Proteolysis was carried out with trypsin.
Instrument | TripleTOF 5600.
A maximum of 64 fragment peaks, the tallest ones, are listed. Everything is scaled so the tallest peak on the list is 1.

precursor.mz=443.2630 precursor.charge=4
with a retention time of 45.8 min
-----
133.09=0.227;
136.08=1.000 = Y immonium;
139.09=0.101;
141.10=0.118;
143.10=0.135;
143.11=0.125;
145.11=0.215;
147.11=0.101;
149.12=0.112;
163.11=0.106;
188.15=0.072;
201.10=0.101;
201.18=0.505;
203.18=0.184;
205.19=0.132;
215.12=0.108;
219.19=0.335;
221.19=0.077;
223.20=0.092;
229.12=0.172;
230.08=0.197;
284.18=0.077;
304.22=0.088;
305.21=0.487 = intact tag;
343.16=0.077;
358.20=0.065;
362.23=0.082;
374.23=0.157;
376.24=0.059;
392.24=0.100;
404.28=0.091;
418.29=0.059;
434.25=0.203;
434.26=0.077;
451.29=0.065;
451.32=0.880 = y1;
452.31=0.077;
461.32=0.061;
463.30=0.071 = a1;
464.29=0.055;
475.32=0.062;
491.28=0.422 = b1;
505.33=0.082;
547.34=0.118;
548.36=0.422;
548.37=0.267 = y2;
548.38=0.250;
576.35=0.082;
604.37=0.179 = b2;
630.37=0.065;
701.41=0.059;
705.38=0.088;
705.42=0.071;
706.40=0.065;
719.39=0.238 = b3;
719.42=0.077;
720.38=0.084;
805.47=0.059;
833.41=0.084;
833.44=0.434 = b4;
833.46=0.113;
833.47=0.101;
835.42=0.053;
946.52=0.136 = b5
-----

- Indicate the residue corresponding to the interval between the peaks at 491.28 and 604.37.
  It works out to 113.09, which fits leucine or isoleucine (L/I) (residue mass 113.08).

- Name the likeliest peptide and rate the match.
  [iTRAQ8plex]-WIDNLYLPK[iTRAQ8plex] - very strong, 99%